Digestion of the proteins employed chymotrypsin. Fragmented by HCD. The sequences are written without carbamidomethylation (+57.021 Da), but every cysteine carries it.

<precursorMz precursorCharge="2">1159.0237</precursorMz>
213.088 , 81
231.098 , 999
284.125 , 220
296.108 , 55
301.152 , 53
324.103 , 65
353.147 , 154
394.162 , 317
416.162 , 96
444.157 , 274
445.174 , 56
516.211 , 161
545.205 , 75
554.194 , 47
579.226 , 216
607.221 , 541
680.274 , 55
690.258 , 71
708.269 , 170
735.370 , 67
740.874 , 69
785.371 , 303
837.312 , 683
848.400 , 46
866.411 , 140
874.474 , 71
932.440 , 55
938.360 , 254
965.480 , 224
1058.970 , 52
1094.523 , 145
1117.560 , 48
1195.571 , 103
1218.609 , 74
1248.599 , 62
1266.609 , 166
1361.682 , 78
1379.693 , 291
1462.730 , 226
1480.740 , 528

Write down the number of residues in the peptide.
Its length is 21 residues.

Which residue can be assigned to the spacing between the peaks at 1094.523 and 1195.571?
Gap of 101.048 observed, consistent with residue mass 101.048 for threonine (T).

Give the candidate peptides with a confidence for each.
VYGGETKMVETALTPDACYPD [99%]

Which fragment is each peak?
231.10 y_2 +PD, 394.16 y_3 +Y, 554.19 y_4 +C, 837.31 y_7 +PDA, 938.36 y_8 +T, 735.37 b_7, 866.41 b_8 +M, 965.48 b_9 +V, 1094.52 b_10 +E, 1195.57 b_11 +T, 1266.61 b_12 +A, 1379.69 b_13 +L, 1480.74 b_14 +T, 740.87 b_14 2+, 213.09 y_2-H2O, 607.22 y_5-H2O, 848.40 b_8-H2O, 1248.60 b_12-H2O, 1361.68 b_13-H2O, 1462.73 b_14-H2O, 284.13 PDA internal, 296.11 CY-CO internal, 324.10 CY internal, 444.16 PDAC internal

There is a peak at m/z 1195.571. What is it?
That peak, m/z 1195.571, is b_11: the first 11 residues (VYGGETKMVET), charge 1+.

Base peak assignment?
The identity of the m/z 231.098 peak is y_2: the last 2 residues (PD), charge 1+.

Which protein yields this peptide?
Immunoglobulin J chain (JCHAIN, P01591), residues 139 to 159.

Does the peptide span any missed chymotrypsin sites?
No cut occurred after Y2 and L13, so the count is 2.